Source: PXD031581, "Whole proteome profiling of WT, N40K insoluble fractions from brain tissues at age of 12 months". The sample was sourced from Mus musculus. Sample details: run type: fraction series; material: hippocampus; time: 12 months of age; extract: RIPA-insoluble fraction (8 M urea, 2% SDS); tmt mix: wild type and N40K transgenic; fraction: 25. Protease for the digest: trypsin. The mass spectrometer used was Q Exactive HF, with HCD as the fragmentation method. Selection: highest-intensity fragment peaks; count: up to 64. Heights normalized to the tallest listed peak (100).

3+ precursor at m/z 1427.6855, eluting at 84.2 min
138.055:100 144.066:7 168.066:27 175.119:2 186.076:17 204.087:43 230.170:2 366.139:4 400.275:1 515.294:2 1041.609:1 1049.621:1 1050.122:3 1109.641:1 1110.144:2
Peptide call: no confident match